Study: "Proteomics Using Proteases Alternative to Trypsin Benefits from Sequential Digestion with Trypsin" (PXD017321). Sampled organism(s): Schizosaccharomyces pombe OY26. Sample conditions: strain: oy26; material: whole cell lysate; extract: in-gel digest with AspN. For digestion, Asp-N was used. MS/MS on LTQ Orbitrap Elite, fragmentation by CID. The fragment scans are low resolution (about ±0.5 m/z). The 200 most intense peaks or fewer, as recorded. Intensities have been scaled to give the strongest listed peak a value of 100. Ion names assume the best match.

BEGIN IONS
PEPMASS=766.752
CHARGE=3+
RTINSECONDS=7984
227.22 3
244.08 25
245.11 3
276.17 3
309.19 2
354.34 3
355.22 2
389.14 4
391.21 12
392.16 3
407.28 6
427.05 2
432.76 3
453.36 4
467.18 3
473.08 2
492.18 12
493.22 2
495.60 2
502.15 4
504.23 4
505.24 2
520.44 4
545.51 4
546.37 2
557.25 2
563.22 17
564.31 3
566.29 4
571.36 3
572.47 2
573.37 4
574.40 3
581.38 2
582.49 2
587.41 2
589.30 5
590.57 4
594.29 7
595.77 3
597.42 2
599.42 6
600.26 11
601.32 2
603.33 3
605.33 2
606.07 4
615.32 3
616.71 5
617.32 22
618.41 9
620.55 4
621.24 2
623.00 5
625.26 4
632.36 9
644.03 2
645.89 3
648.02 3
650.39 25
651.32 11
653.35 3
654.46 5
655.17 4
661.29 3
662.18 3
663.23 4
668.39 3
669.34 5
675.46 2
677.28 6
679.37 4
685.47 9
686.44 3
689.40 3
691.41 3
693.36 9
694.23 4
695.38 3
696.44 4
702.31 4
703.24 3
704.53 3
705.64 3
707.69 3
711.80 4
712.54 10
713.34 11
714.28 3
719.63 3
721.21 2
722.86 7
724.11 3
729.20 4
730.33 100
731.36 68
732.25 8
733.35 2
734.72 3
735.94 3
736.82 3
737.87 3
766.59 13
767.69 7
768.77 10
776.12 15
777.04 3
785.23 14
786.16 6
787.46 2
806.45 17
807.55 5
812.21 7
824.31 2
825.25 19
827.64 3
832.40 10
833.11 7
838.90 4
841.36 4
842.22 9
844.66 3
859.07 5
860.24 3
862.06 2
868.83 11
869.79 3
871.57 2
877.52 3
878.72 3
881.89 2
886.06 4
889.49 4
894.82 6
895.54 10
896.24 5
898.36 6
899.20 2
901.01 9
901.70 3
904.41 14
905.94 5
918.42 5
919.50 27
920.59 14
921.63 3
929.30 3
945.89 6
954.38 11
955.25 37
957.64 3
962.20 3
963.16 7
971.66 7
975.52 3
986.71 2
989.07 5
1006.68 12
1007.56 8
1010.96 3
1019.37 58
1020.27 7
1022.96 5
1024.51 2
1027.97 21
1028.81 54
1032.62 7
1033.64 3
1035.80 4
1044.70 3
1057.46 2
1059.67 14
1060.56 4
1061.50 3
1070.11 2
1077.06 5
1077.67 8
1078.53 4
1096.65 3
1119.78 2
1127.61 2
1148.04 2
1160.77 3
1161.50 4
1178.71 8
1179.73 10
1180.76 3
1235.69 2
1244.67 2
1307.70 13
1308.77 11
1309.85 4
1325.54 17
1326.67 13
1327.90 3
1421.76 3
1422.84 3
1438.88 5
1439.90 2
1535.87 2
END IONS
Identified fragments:
- y2, 244.08
- y3, 391.21
- y3 iso1, 392.16
- y4, 492.18
- y4 iso1, 493.22
- b4, 504.23
- y5, 563.22
- y5 iso1, 564.31
- b5-17, 600.26
- b5-17 iso1, 601.32
- b5, 617.32
- b5 iso1, 618.41
- y6, 650.39
- y6 iso1, 651.32
- b6-17, 713.34
- b6-17 iso1, 714.28
- b6, 730.33
- b14^2, 768.77
- b15^2, 825.25
- b16^2, 868.83
- b17^2, 904.41
- b18^2, 954.38
- y9, 975.52
- b19-18^2, 1019.37
- b19^2, 1027.97
- b10, 1096.65
- b14, 1535.87
Call: DIFQLLPPTAQVVLLSATM(ox)PQ
Probability: 90%
Chemical formula: C105H172N24O31S
Theoretical neutral mass: 2297.2341 Da
Intensity explained: 30%
Bond coverage: 11 of 20
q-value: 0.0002
From protein: ATP-dependent RNA helicase eIF4A (tif1, P47943)
Measured neutral mass: 2297.234 Da
Stretches of unproven order: D1-Q4, P7-A10, Q11-V12, V13-L14, P20-Q21